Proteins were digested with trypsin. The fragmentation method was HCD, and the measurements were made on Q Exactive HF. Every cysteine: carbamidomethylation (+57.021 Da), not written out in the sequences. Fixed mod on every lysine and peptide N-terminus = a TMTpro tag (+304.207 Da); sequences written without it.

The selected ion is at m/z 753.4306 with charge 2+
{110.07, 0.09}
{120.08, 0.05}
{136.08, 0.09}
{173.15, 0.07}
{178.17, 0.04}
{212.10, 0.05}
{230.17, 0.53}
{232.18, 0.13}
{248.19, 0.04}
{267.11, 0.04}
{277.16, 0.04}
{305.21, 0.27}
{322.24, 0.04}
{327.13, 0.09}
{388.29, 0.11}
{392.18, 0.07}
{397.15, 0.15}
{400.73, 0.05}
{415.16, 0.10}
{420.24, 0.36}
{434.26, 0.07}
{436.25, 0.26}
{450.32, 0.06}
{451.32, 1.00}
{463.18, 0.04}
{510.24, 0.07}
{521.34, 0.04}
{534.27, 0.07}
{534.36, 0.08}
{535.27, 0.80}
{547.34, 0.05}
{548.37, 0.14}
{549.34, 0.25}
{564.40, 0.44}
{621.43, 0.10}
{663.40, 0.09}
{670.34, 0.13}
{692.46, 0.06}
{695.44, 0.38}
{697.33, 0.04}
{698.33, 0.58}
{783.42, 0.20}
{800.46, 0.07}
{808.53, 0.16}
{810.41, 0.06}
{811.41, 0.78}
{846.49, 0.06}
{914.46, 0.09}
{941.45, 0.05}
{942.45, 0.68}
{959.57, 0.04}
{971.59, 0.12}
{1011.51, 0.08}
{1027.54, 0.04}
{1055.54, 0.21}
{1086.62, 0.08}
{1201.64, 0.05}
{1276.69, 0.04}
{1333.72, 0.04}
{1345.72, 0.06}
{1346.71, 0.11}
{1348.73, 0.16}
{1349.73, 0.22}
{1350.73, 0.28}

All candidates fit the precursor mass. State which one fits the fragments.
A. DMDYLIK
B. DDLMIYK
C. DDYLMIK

Final answer: C, DDYLMIK. Matched b and y ion counts: 6 for A, 6 for B and 12 for C.

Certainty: confident, 99%
Interpreted peaks:
m/z 136.08: Y immonium
m/z 277.16: internal YL
m/z 305.21: intact tag
m/z 392.18: internal DYL
m/z 420.24: b1
m/z 451.32: y1
m/z 535.27: b2
m/z 564.40: y2
m/z 670.34: a3
m/z 695.44: y3
m/z 698.33: b3
m/z 783.42: a4
m/z 808.53: y4
m/z 811.41: b4
m/z 914.46: a5
m/z 942.45: b5
m/z 971.59: y5
m/z 1027.54: a6
m/z 1055.54: b6
m/z 1086.62: y6